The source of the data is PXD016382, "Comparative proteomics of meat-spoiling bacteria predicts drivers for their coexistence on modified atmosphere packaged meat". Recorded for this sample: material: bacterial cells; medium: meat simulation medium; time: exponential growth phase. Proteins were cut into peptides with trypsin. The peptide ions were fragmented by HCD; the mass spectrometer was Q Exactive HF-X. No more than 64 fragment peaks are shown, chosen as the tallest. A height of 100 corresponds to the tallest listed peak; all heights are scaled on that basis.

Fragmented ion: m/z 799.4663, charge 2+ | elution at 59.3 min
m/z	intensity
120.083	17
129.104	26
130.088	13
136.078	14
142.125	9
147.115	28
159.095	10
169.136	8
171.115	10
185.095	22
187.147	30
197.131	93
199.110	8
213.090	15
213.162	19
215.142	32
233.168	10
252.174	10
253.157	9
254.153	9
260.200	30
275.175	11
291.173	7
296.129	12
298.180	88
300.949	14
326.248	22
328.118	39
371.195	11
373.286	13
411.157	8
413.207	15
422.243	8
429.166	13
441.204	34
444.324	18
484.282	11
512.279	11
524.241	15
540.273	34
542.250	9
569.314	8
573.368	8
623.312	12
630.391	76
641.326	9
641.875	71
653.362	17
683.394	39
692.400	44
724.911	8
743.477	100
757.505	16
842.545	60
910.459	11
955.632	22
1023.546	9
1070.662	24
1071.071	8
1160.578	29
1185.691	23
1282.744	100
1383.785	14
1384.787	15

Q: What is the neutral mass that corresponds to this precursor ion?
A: In daltons, 1596.918, from (m/z − 1.00728) × 2.

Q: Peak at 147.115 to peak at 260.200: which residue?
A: Gap of 113.085 observed, consistent with residue mass 113.084 for leucine or isoleucine (L/I).

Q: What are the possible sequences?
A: LTTPDDLVIGEAILK
Estimated confidence: high, 99%

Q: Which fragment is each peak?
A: y7 at 743.477 | y12 at 1282.744 | b2-H2O at 197.131 | b3-H2O at 298.180 | y6 at 630.391 | y12²⁺ at 641.875 | y8 at 842.545 | y13²⁺ at 692.400 | y13-H2O²⁺ at 683.394 | int PDD at 328.118 | int PDDL at 441.204 | int PDDLV at 540.273 | b2 at 215.142 | y2 at 260.200 | a2 at 187.147 | y1 at 147.115 | y1-H2O at 129.104 | y10 at 1070.662 | y11 at 1185.691 | int PD-CO at 185.095 | int LVI at 326.248 | y9 at 955.632 | int LV at 213.162 | y4 at 444.324 | int PDDLVI at 653.362 | int PD at 213.090 | y13 isotope at 1384.787 | y13 at 1383.785 | y3 at 373.286 | y1-NH3 at 130.088 | int TPDD at 429.166 | int IGEA at 371.195 | int IG at 171.115 | y5 at 573.368 | int TP at 199.110

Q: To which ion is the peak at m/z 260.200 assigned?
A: m/z 260.200: y2, the last 2 residues (LK), charge 1+.

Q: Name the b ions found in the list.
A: b2.

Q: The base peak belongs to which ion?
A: That's y7 at m/z 743.477, in other words the last 7 residues (IGEAILK), charge 1+.

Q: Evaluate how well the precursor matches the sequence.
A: Compared with the calculated m/z (799.4560), the error amounts to +12.9 ppm.